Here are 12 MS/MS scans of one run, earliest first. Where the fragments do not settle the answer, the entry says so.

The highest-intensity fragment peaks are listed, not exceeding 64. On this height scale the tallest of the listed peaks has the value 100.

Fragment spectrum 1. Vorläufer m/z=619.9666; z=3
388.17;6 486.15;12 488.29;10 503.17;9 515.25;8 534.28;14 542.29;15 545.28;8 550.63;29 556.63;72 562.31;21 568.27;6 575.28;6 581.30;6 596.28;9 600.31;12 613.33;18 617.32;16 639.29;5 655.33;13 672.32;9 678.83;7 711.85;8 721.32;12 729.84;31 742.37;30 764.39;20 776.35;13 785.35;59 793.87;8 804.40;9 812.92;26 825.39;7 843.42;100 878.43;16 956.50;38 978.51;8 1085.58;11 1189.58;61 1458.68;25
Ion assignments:
- y5, 613.33
- y6 +E, 742.37
- y7 +T, 843.42
- y8 +L, 956.50
- y10++ +DQ, 600.31
- y12++ +SG, 672.32
- y13 +D, 1458.68
- y13++, 729.84
- y14++ +Q, 793.87
- b5, 515.25
- y7-H2O, 825.39
- y9-NH3++, 534.28
- y13-NH3++, 721.32
- y14-NH3++, 785.35
Proposed peptides:
* ASLQDSGDQLTEEHVTK (confidence 0.50)
* ASIQDSGDQLTEEHVTK (confidence 0.50)
The sequence fits with Ile and with Leu.

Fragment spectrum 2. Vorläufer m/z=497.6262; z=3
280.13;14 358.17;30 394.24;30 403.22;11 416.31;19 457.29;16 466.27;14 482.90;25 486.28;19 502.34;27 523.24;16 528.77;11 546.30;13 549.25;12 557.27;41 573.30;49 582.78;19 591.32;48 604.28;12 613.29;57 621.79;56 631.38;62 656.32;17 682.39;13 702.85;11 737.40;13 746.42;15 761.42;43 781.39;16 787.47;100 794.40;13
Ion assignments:
- y4, 502.34
- y5 +E, 631.38
- y7 +GV, 787.47
- y7++, 394.24
- b5, 591.32
- b7 +LG, 761.42
- b4-H2O, 486.28
- b5-H2O, 573.30
Proposed peptides:
* KFVESLGVEK[+57.0215]IGK (confidence 0.30)

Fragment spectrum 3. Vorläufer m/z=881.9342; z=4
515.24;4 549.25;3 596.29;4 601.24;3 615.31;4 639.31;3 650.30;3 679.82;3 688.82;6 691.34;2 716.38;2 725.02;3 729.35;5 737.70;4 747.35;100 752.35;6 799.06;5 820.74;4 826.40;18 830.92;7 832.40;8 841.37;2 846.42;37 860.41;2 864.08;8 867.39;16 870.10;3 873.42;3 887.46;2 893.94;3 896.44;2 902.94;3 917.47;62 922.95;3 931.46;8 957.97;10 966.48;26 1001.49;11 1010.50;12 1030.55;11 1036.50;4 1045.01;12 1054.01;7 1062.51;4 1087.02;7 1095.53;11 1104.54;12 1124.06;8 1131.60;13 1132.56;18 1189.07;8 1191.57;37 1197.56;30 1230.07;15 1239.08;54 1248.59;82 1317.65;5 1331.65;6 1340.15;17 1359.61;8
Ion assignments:
- y5, 549.25
- y6 +T, 650.30
- y7 +P, 747.35
- y8 +V, 846.42
- y9 +A, 917.47
- y10 +L, 1030.55
- y11 +T, 1131.60
- y13 +GE, 1317.65
- y17++, 832.40
- y33+++, 1132.56
- b12++, 716.38
- b14++ +TQ, 830.92
- b16++ +GS, 902.94
- b17++ +G, 931.46
- b19++ +AS, 1010.50
- b20++ +S, 1054.01
- b21++ +T, 1104.54
- b23++ +GE, 1197.56
- b25+++ +TL, 870.10
- b26++ +A, 1340.15
- y7-H2O, 729.35
- b16-H2O++, 893.94
- b17-NH3++, 922.95
- b18-H2O++, 957.97
- b19-H2O++, 1001.49
- b20-H2O++, 1045.01
- b21-H2O++, 1095.53
- b22-H2O++, 1124.06
- b23-NH3++, 1189.07
- b24-H2O++, 1239.08
- b26-NH3++, 1331.65
- int. PTEASD, 601.24
Proposed peptides:
* EWKPKPVVN[+0.9840]HNTTQGSGASSTGETLAVPTEASDK (confidence 0.40)
* EWKPKPVVNHN[+0.9840]TTQGSGASSTGETLAVPTEASDK (confidence 0.40)
The peaks do not settle the modification site.

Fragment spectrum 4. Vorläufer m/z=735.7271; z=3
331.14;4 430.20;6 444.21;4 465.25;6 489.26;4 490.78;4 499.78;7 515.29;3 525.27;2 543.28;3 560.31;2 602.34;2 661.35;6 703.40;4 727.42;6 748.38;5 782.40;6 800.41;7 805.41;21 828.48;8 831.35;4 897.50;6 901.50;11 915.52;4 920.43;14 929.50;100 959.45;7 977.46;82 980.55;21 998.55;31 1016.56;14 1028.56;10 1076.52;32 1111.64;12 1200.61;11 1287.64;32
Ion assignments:
- y5, 560.31
- y6 +T, 661.35
- y7 +S, 748.38
- y8 +G, 805.41
- y9 +D, 920.43
- y10 +G, 977.46
- y11 +V, 1076.52
- b7, 828.48
- b8 +S, 915.52
- b9 +T, 1016.56
- y5-NH3, 543.28
- y10-H2O, 959.45
- b8-H2O, 897.50
- b9-H2O, 998.55
- b9-H2O++, 499.78
- b10-H2O, 1111.64
Proposed peptides:
* [+57.0215]-VVLTKETSTIVGDGSTQDAVK (confidence 0.45)
* VVLTK[+57.0215]ETSTIVGDGSTQDAVK (confidence 0.20)
* VVLTKE[+57.0215]TSTIVGDGSTQDAVK (confidence 0.05)
The peaks do not settle the modification site.

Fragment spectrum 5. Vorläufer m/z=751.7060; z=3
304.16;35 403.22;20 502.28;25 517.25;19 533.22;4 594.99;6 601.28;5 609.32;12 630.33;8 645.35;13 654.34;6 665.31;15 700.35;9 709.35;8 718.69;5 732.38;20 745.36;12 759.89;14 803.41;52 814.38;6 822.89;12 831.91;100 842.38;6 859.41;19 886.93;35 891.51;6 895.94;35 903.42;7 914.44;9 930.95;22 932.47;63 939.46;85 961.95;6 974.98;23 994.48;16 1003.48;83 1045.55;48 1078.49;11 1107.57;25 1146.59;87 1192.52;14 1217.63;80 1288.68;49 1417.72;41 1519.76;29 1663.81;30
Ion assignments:
- y3 +PMR, 403.22
- y4 +N, 517.25
- y5 +K, 645.35
- y6 +S, 732.38
- y7 +A, 803.41
- y8 +E, 932.47
- y9 +L, 1045.55
- y10 +T, 1146.59
- y11 +A, 1217.63
- y11++, 609.32
- y12 +A, 1288.68
- y13 +E, 1417.72
- y13++, 709.35
- y14++ +T, 759.89
- y16++ +GS, 831.91
- y17++ +Q, 895.94
- y18++ +S, 939.46
- y19++ +A, 974.98
- y20++ +G, 1003.48
- b3 +VFG, 304.16
- y8-H2O, 914.44
- y13-H2O++, 700.35
- y16-H2O++, 822.89
- y17-H2O++, 886.93
- y18-NH3++, 930.95
- y20-H2O++, 994.48
- b18-H2O++, 859.41
- parent-H2O+++, 745.36
Proposed peptides:
* VFGASQGSTEAATLEASKNPMR at M+1 (confidence 0.99)

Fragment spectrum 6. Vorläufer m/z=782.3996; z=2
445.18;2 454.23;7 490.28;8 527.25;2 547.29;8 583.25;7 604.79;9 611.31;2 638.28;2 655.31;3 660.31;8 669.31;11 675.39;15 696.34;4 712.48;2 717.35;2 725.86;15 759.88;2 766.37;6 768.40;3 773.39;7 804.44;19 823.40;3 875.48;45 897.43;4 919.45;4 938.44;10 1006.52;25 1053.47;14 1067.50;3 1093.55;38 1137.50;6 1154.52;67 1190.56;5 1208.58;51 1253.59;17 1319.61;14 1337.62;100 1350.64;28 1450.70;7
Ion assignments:
- y4, 490.28
- y6 +EK[+57.0215], 804.44
- y7 +A, 875.48
- y8 +M, 1006.52
- y9 +S, 1093.55
- y10 +D, 1208.58
- y10++, 604.79
- y11 +E, 1337.62
- y11++, 669.31
- y12 +L, 1450.70
- y12++, 725.86
- y10-H2O, 1190.56
- y11-H2O, 1319.61
- y11-H2O++, 660.31
- y12-NH3++, 717.35
- parent-H2O++, 773.39
Proposed peptides:
* LLEDSMAEK[+57.0215]MLAR (confidence 0.50)
* LLEDSMAE[+57.0215]KMLAR (confidence 0.25)
The peaks do not settle the modification site.

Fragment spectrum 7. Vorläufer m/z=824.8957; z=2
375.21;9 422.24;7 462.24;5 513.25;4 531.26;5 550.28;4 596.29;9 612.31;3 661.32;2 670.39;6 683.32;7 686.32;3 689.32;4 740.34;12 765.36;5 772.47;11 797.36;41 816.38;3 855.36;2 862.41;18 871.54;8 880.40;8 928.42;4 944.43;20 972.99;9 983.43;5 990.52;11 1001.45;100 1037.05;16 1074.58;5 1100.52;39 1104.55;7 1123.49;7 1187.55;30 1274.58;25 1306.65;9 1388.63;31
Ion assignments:
- y3 +FQK, 422.24
- y4 +C[+71.0371], 596.29
- y5 +S, 683.32
- y6 +G, 740.34
- y7 +G, 797.36
- y8 +F, 944.43
- y9 +G, 1001.45
- y10 +V, 1100.52
- y11 +S, 1187.55
- y12 +S, 1274.58
- y13 +N, 1388.63
- y9-H2O, 983.43
- b5-H2O, 531.26
- parent-NH3++, 816.38
Proposed peptides:
* FLNSSVGFGGSC[+71.0371]FQK (confidence 0.90)

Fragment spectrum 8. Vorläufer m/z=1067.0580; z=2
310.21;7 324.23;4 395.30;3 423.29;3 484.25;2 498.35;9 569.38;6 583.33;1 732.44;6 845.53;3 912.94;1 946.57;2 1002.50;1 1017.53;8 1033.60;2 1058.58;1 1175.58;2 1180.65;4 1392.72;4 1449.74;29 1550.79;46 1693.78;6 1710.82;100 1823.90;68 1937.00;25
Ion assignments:
- y4, 498.35
- y5 +A, 569.38
- y6 +Y, 732.44
- y7 +L, 845.53
- y8 +T, 946.57
- y9 +S, 1033.60
- y12 +N[-17.0265]DF, 1392.72
- y13 +G, 1449.74
- y14 +T, 1550.79
- y15 +C[+57.0215], 1710.82
- y16 +I, 1823.90
- y17 +I, 1937.00
- y18++ +P, 1017.53
- b3 +VPI, 310.21
- b4 +I, 423.29
- b5 +C[+57.0215], 583.33
- y15-NH3, 1693.78
- int. PII, 324.23
Proposed peptides:
* VPIIC[+57.0215]TGN[-17.0265]DFSTLYAPLIR (confidence 0.70)

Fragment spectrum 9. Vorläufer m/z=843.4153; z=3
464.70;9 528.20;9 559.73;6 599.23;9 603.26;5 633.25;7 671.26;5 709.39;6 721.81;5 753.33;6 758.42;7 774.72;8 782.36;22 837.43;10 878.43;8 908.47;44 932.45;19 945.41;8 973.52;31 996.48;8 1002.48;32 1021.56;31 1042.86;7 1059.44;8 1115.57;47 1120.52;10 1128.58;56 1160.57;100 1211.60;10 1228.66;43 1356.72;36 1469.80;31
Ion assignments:
- y7, 758.42
- y9 +ED, 1002.48
- y10 +L, 1115.57
- y11 +I, 1228.66
- y12 +Q, 1356.72
- y13 +L, 1469.80
- y20++, 1160.57
- b8++, 464.70
- b9 +M, 1059.44
- y17-NH3++, 996.48
- y20-CH4SO++, 1128.58
Proposed peptides:
* AHPDVFNM[+15.9949]MLQILEDGRLTD[-18.0106]SK (confidence 0.20)
* AHPDVFNM[+15.9949]MLQILEDGRLT[-18.0106]DSK (confidence 0.10)
* AHPDVFNM[+15.9949]MLQILEDGRLTDS[-18.0106]K (confidence 0.05)
The peaks do not settle the modification site.

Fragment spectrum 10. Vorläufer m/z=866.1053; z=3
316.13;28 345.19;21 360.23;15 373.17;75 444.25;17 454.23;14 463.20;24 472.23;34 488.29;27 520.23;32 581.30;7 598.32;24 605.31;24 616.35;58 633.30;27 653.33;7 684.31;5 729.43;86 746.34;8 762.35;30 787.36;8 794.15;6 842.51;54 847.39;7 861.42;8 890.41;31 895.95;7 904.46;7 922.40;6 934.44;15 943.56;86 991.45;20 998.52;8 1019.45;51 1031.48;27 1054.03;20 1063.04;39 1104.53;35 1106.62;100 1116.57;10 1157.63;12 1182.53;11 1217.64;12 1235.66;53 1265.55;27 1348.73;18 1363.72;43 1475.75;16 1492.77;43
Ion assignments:
- y3 +NVK, 360.23
- y4 +Q, 488.29
- y5 +Q, 616.35
- y6 +L, 729.43
- y7 +L, 842.51
- y8 +T, 943.56
- y9 +Y, 1106.62
- y10 +E, 1235.66
- y11 +Q, 1363.72
- y12 +E, 1492.77
- y17++, 1063.04
- b4, 373.17
- b5 +V, 472.23
- b7 +PW[+31.9898], 787.36
- b8 +F, 934.44
- b9 +G, 991.45
- b10 +I, 1104.53
- y10-H2O, 1217.64
- y12-NH3, 1475.75
- y17-H2O++, 1054.03
- b5-H2O, 454.23
- a5, 444.25
- int. PW[+31.9898], 316.13
- int. PW[+31.9898]F, 463.20
- int. PW[+31.9898]FGI, 633.30
- int. PW[+31.9898]FGIE, 762.35
Proposed peptides:
* VSGEVPW[+31.9898]FGIEQEYTLLQQNVK (confidence 0.85)

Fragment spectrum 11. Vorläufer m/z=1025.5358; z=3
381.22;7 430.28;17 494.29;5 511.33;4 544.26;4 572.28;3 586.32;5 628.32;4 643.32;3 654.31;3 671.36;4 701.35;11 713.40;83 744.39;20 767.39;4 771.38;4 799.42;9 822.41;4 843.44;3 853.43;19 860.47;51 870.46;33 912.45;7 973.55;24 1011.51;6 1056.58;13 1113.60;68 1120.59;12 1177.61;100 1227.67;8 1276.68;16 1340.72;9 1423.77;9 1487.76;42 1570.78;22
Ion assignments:
- y4, 430.28
- y7 +PAD, 713.40
- y8 +F, 860.47
- y9 +I, 973.55
- y10 +M[+15.9949], 1120.59
- y11 +G, 1177.61
- y12 +V, 1276.68
- y14 +PN, 1487.76
- y14++, 744.39
- y8-NH3, 843.44
- y11-CH4SO, 1113.60
- y14-CH4SO, 1423.77
- int. PFLLD, 586.32
- int. PNVGM[+15.9949]I, 628.32
- int. PFLLDD, 701.35
Proposed peptides:
* QVVSLC[+57.0215]QAPFLLDDPNVGM[+15.9949]IFPADAIAR at M+1 (confidence 0.85)

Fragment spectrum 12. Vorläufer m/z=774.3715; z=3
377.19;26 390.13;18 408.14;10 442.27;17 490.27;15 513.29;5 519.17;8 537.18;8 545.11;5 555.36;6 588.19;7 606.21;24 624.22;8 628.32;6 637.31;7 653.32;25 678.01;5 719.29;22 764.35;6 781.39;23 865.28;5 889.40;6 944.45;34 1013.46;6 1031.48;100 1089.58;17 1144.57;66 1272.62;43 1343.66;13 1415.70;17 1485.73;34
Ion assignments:
- y5, 653.32
- y6 +Q, 781.39
- y7 +Y, 944.45
- y8 +S, 1031.48
- y9 +L, 1144.57
- y10 +Q, 1272.62
- y11 +A, 1343.66
- y13 +AA, 1485.73
- b3 +[+27.9949]-YTD, 408.14
- b4 +E, 537.18
- b5 +S, 624.22
- y6-NH3, 764.35
- y8-H2O, 1013.46
- b3-H2O, 390.13
- b4-H2O, 519.17
- b5-H2O, 606.21
- b6-H2O, 719.29
- b8-H2O, 889.40
Proposed peptides:
* [+27.9949]-YTDESLVAAAQLSYQYISDR (confidence 0.60)
* YT[+27.9949]DESLVAAAQLSYQYISDR (confidence 0.25)
The peaks do not settle the modification site.

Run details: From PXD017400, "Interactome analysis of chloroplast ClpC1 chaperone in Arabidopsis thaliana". Species of origin: Arabidopsis thaliana. Sample conditions: material: rosette leaf, StrepTactin affinity eluate. The protein sample was treated with trypsin for digestion. Tandem mass spectra were obtained on Q Exactive.